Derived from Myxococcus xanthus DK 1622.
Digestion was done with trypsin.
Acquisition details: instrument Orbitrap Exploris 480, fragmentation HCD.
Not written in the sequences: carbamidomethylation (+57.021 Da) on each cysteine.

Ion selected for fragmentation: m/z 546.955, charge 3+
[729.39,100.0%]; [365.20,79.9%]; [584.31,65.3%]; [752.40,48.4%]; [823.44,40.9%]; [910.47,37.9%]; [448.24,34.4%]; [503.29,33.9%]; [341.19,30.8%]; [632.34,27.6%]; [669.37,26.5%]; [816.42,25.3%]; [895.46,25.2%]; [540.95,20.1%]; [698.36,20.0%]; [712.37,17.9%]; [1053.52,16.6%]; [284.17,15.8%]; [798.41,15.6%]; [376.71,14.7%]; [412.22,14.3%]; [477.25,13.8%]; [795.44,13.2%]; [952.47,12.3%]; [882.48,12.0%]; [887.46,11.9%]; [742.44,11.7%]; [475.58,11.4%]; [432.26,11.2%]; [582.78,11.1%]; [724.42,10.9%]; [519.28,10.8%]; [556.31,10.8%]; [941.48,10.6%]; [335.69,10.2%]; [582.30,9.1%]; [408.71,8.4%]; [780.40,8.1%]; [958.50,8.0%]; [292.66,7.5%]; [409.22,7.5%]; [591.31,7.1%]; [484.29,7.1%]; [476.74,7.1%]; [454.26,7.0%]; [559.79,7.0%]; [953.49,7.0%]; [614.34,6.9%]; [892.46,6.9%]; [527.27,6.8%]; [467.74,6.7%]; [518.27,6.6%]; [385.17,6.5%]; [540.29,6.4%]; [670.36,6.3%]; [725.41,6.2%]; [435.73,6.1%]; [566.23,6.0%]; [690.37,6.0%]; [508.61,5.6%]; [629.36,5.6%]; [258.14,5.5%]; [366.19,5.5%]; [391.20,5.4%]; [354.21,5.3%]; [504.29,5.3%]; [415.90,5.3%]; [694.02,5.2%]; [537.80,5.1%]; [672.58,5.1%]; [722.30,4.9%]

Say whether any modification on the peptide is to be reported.
No modification to report.

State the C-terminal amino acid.
R (arginine).

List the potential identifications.
1. RPTTGAPAASPEAGTVR, 0.99

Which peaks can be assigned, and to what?
| m/z | ion |
|---|---|
| 729.39 | y7+ |
| 365.20 | y7++ |
| 584.31 | b6+ |
| 752.40 | b8+ |
| 823.44 | b9+ |
| 910.47 | b10+ |
| 503.29 | y5+ |
| 341.19 | b7++ |
| 632.34 | y6+ |
| 816.42 | y8+ |
| 540.95 | precursor-H2O+++ |
| 712.37 | y7-NH3+ |
| 798.41 | y8-H2O+ |
| 376.71 | b8++ |
| 412.22 | b9++ |
| 882.48 | a10+ |
| 887.46 | y9+ |
| 432.26 | y4+ |
| 519.28 | y11-H2O++ |
| 941.48 | y10-NH3+ |
| 408.71 | y8++ |
| 958.50 | y10+ |
| 292.66 | b6++ |
| 559.79 | b12-H2O++ |
| 614.34 | y6-H2O+ |
| 892.46 | b10-H2O+ |
| 385.17 | internal-ASPE |
| 435.73 | y9-NH3++ |
| 258.14 | internal-GTV |
Likely interfering peptide: LKTIQTGPEGQTVHK, charge 3, m/z 546.31; its peaks: y2+ 284.17, y4+ 484.29, y6+ 669.37, b7+ 742.44, y8+ 895.46